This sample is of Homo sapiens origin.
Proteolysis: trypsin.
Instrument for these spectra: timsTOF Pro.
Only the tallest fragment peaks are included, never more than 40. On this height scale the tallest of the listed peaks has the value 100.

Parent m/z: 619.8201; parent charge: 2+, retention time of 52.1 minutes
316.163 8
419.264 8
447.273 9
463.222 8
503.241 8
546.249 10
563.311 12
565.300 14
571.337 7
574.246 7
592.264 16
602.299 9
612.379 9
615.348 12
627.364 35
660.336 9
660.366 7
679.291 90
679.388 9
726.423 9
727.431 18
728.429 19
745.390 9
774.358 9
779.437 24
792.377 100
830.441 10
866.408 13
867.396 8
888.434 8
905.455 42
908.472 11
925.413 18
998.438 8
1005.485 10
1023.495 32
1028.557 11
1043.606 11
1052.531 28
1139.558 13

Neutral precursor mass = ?
Taking the proton mass 1.00728 off the m/z and then multiplying by 2 gives 1237.626 Da.

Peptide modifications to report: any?
No modifications to list.

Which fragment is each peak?
463.22 → y5
592.26 → y6 +E
679.29 → y7 +S
792.38 → y8 +L
905.46 → y9 +L
1052.53 → y10 +F
1139.56 → y11 +S
574.25 → y6-H2O
774.36 → y8-H2O
888.43 → y9-NH3
316.16 → b3-H2O

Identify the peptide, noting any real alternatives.
VSFLLSEDGSGK 0.99

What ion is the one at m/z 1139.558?
The annotation at m/z 1139.558 is y11, which stands for the last 11 residues (SFLLSEDGSGK), charge 1+.